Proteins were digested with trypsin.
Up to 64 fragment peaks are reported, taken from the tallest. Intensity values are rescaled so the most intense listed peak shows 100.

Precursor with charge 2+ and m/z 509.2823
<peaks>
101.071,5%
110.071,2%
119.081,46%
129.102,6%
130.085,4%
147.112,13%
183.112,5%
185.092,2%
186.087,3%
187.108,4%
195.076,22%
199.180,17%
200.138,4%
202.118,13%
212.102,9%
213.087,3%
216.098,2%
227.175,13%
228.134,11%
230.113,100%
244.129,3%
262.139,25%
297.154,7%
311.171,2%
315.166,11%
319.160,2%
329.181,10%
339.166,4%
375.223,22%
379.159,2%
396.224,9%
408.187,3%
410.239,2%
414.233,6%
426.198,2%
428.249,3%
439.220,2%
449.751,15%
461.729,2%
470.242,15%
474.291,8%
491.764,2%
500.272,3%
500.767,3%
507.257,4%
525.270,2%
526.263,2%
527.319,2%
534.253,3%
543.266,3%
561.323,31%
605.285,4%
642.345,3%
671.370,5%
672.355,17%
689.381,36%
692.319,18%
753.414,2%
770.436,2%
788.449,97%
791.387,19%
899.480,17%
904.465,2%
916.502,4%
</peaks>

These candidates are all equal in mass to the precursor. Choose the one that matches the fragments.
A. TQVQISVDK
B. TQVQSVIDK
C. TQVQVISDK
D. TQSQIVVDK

Candidate B: TQVQSVIDK. A count of matched b and y ions gives 8 for A, 10 for B, 8 for C and 5 for D.

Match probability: 99%
Peaks accounted for: {"230.113": "b2", "788.449": "y7", "689.381": "y6", "561.323": "y5", "262.139": "y2", "375.223": "y3", "672.355": "y6-NH3", "899.480": "y8-NH3", "449.751": "y8-H2O++", "147.112": "y1", "202.118": "a2", "228.134": "internal QV", "315.166": "internal VQS", "329.181": "b3", "212.102": "b2-H2O", "474.291": "y4", "297.154": "internal VQS-H2O", "414.233": "internal VQSV", "129.102": "y1-H2O", "671.370": "y6-H2O", "101.071": "imm. Q", "130.085": "y1-NH3", "916.502": "y8", "200.138": "internal QV-CO", "187.108": "internal SV", "428.249": "internal QSVI", "500.272": "p-H2O++", "213.087": "b2-NH3", "500.767": "p-NH3++", "244.129": "y2-H2O", "770.436": "y7-H2O", "216.098": "internal QS", "311.171": "b3-H2O", "526.263": "b5-H2O"}